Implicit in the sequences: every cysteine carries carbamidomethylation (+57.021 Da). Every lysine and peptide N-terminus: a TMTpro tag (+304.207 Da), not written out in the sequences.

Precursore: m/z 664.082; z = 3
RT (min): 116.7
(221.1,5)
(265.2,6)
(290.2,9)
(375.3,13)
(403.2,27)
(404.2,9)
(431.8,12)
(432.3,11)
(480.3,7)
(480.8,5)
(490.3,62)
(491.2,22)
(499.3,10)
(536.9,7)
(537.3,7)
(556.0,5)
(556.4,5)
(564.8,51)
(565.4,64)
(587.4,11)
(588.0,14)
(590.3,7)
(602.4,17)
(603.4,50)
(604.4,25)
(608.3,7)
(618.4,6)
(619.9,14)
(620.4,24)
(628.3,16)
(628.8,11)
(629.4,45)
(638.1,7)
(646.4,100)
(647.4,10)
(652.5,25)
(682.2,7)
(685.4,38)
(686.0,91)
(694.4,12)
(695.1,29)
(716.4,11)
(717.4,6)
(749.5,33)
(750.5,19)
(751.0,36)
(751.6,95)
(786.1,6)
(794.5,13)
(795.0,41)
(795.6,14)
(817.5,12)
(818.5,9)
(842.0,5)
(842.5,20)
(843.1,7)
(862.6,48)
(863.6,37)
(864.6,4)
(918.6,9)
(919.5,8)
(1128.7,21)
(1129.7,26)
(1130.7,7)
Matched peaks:
mz,ion
751.6,y13 2+
490.3,y4
564.8,y10 2+
603.4,y5
862.6,b5
685.4,b10-H2O 2+
751.0,b11 2+
749.5,b4
695.1,y12 2+
403.2,y3
604.4,y5 M+1
491.2,y4 M+1
1128.7,y10
750.5,b4 M+1
602.4,b3
794.5,b12 2+
375.3,b4 2+
694.4,b10 2+
817.5,y7
431.8,b5 2+
716.4,y6
587.4,b8 2+
918.6,y8
404.2,y3 M+1
290.2,y2
536.9,b7 2+
480.3,b6 2+
638.1,b9 2+
717.4,y6 M+1
556.0,y10-H2O 2+
842.0,b13-H2O 2+
Peptide: LALFLPITTLLSIDR
Confidence in the match: 0.99
Other candidates: none found
PTMs: only the fixed ones; Calculated mass: 1989.2199 Da; Intensity explained: 52%; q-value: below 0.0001; Species: Streptomyces formicae

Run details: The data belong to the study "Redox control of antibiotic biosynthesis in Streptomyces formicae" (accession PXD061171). Taxon: Streptomyces formicae. Recorded for this sample: material: whole-cell biomass; medium: SFM agar; time: 5 days growth. The protease here was trypsin. Fragment spectra were generated by CID and measured on Orbitrap Eclipse. Fragment m/z values are accurate only to about 0.5.